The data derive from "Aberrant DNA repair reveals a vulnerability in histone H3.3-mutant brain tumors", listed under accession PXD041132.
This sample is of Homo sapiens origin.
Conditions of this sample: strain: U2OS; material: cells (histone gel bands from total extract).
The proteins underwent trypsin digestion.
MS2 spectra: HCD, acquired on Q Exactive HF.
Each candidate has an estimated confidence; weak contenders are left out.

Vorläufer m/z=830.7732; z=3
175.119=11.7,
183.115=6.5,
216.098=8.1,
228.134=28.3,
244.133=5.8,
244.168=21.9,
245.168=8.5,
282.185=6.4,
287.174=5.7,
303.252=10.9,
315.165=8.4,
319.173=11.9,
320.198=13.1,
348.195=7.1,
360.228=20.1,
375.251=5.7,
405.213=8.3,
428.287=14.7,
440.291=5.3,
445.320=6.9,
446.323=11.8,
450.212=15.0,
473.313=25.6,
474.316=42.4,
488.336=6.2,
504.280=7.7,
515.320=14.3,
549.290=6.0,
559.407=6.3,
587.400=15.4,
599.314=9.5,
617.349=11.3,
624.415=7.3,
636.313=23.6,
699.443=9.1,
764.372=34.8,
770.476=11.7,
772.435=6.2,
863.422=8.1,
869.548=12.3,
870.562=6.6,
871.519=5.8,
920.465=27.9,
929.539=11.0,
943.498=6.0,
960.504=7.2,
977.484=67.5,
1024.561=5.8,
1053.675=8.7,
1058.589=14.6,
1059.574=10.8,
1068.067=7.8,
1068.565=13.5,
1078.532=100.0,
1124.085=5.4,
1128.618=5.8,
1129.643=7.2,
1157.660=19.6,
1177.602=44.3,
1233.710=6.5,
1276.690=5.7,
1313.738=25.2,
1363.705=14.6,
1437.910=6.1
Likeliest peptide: GAVQSGVDKTK[Propionyl]SVVTGGVQSVMGSR
Match confidence: 70%
Alternatives: GAVQSGVDK[Propionyl]TKSVVTGGVQSVMGSR [15%]
Positional isomers that this scan does not fully resolve.
Protein match: Perilipin-3 (PLIN3, O60664)
Organism: Homo sapiens
Neutral mass: 2489.298 Da
Fragment matches for the first candidate:
y1 175.119
y3 319.173
y4 450.212
y5 549.290
y6 636.313
y7 764.372
y9 920.465
y10 977.484
y11 1078.532
y12 1177.602
y13 1276.690
y14 1363.705
y20^2 1024.561
y21^2 1068.067
b3 228.134
b7 599.314
b10 943.498
int(QS) 216.098
int(VQS) 315.165
y21^2 13C 1068.565